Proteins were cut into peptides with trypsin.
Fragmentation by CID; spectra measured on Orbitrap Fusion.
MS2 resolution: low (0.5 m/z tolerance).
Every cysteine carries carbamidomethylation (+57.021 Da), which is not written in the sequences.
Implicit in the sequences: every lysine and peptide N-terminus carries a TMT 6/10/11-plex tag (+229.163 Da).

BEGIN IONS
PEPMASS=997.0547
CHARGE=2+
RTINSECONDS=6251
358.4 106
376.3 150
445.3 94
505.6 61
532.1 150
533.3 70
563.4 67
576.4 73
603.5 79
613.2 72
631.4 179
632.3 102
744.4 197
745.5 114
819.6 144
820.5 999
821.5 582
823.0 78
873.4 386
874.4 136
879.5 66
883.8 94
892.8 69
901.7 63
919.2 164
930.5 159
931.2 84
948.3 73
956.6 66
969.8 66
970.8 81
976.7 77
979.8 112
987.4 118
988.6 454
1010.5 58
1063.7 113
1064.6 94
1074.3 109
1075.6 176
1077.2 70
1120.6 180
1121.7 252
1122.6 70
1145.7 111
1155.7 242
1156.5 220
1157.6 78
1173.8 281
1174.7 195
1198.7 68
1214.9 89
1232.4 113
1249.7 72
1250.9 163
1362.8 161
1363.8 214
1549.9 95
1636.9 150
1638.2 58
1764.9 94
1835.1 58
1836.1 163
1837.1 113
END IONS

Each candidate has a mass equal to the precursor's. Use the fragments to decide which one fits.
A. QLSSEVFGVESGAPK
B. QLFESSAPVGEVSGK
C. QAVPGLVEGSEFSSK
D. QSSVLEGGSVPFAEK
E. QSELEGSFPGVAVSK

The answer is D, QSSVLEGGSVPFAEK. Matches among the b and y ions: 5 for A, 2 for B, 4 for C, 19 for D and 5 for E.

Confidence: 0.99
Assignments:
- 358.4: b1 or y1-H2O
- 376.3: y1
- 445.3: b2
- 532.1: b3
- 533.3: b3 isotope
- 576.4: y3
- 603.5: a4
- 613.2: b4-H2O
- 631.4: b4
- 744.4: b5
- 745.5: b5 isotope
- 820.5: y5
- 821.5: y5 isotope
- 873.4: b6
- 874.4: b6 isotope
- 930.5: b7
- 987.4: b8
- 1063.7: y8
- 1064.6: y8 isotope
- 1074.3: b9
- 1120.6: y9
- 1155.7: b10-H2O
- 1156.5: b10-H2O isotope
- 1173.8: b10
- 1174.7: b10 isotope
- 1249.7: y10
- 1362.8: y11